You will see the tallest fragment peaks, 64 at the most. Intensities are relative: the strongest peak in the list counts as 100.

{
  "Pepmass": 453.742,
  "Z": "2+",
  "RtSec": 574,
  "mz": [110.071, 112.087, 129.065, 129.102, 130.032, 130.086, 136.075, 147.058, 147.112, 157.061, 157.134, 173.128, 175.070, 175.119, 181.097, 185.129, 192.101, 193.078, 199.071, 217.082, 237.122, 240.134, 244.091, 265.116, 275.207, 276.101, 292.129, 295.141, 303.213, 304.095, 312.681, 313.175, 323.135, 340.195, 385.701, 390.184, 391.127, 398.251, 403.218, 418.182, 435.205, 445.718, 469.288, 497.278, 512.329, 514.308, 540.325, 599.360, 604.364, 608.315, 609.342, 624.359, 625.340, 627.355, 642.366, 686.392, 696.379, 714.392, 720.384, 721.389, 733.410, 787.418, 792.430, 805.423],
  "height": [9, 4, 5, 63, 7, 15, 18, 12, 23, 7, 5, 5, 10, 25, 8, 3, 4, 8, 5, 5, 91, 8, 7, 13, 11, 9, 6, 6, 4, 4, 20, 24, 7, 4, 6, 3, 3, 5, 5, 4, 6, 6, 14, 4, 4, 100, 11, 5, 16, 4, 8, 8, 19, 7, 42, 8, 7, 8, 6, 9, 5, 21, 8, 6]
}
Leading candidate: TYQPNKR
Assignment confidence: confident, 99%
Alternative assignments: none
Modified residues: none | Formula: C39H63N13O12 | Cleavages seen: 5 of 6 | Neutral mass: 905.469 Da | Order taken from the database: P4-N5
Assignments:
514.308,y(4)
237.122,a(2)
642.366,y(5)
175.119,y(1)
313.175,y(5)-NH3^2+
625.340,y(5)-NH3
136.075,Imm-Y
265.116,b(2)
292.129,internal YQ
805.423,y(6)
403.218,y(6)^2+
497.278,y(4)-NH3
340.195,internal PNK
303.213,y(2)
112.087,Imm-R-NH3
Likely interfering peptide: RAAVAASSSS/2 at m/z 453.73, with b(4) 398.251, b(5) 469.288, b(6) 540.325, b(7) 627.355, b(8) 714.392

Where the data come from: The digestion used trypsin. How were the spectra acquired? On Orbitrap Exploris 480, using HCD.